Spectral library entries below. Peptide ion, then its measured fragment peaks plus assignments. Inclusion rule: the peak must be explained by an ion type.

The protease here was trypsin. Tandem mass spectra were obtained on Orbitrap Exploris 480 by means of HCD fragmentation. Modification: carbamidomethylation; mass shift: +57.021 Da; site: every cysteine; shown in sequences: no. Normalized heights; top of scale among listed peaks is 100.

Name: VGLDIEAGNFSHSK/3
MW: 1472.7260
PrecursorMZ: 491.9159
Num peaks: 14
102.055 34 imm(E)
120.081 55 imm(F)
129.102 93 a2
130.086 40 y1-NH3
147.113 90 y1
157.097 41 b2
286.140 73 internal GLD
458.236 31 y4
602.783 30 y11++
605.305 28 y5
687.836 31 y13++
776.370 74 y7
847.404 100 y8
976.448 91 y9
Assignment confidence: 99%

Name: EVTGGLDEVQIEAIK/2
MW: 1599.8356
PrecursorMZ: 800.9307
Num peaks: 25
129.102 33 y1-H2O
130.086 14 y1-NH3
147.112 41 y1
159.076 15 internal TG
200.139 41 internal VQ-CO
201.123 100 a2
211.108 20 b2-H2O
216.098 29 internal TGG
228.133 26 internal VQ
229.117 46 b2
260.196 19 y2
312.154 24 b3-H2O
331.233 23 y3
426.197 35 b5-H2O
444.208 24 b5
460.279 29 y4
557.288 25 b6
573.355 26 y5
701.419 36 y6
929.531 31 y8
1044.558 95 y9
1157.640 21 y10
1214.664 31 y11
1271.682 48 y12
1372.730 45 y13
Assignment confidence: 90%

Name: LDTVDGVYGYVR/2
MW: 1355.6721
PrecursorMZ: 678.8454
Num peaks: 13
136.076 40 imm(Y)
175.119 35 y1
201.123 26 a2
229.118 31 b2
312.154 24 b3-H2O
330.166 24 b3
494.274 14 y4
657.337 41 y5
813.424 45 y7
928.452 100 y8
1027.519 25 y9
1128.562 20 y10
1243.590 14 y11
Assignment confidence: 99%